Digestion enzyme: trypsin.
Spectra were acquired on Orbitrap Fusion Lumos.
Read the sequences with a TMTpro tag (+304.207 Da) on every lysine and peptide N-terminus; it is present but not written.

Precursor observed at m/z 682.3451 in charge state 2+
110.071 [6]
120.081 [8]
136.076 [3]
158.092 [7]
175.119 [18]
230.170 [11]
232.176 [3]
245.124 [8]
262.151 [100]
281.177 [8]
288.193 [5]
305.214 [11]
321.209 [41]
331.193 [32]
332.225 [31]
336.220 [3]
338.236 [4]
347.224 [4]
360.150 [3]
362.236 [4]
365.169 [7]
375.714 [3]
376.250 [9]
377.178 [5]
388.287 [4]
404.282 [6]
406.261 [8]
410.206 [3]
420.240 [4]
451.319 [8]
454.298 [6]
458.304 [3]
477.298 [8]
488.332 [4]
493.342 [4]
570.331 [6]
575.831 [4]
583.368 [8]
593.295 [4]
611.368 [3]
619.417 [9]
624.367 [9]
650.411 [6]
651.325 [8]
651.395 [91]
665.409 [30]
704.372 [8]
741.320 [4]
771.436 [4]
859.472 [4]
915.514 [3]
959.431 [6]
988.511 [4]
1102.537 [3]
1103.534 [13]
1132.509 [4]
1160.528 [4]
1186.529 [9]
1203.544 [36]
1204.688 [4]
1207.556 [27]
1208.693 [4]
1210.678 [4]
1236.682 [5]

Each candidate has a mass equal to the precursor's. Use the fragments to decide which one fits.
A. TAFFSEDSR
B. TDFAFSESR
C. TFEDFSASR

A, namely TAFFSEDSR.

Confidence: very strong
Annotated peaks:
120.081 → imm. F
158.092 → y1-NH3
175.119 → y1
245.124 → y2-NH3
262.151 → y2
305.214 → intact tag
360.150 → y3-NH3
377.178 → y3
406.261 → b1
477.298 → b2
624.367 → b3
771.436 → b4
1102.537 → b7